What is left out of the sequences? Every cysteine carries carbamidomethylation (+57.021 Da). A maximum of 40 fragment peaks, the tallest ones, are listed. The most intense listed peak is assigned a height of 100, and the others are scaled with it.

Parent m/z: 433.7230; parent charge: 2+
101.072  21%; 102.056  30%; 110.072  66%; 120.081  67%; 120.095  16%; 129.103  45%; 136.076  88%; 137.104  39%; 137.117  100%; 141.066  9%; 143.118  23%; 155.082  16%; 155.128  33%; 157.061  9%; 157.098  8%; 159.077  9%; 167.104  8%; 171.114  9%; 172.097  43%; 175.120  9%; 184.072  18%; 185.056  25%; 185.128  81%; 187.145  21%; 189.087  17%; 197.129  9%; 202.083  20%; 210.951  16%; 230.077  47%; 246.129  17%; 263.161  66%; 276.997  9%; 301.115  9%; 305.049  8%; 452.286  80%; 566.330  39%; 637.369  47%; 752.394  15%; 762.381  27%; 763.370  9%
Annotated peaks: y1 at 185.128 | y4 at 452.286 | y5 at 566.330 | y6 at 637.369 | y7 at 752.394 | b2 at 230.077 | b3 at 301.115 | a2 at 202.083
Call: NDANPGIR[Label:13C(6)15N(4)] [firm, 99%]
PTMs: a heavy SILAC label on R8
Chemical formula: C28[13C]6H57N9[15N]4O13
Mass error: +3.8 ppm
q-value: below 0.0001
Protein: Serine/threonine-protein phosphatase 6 regulatory ankyrin repeat subunit A (ANKRD28, O15084)
Protein positions: 494-501
Observed mass: 865.431 Da
Stretches of unproven order: P5-I7

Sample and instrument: Conditions of this sample: organism: Homo sapiens; hepatitis C virus; strain: Huh7.5; material: cell lysate streptavidin pull-down; extract: biotinylated proteins, streptavidin enrichment, in-gel trypsin digest. Proteins were proteolysed with trypsin. These are HCD spectra acquired on Q Exactive.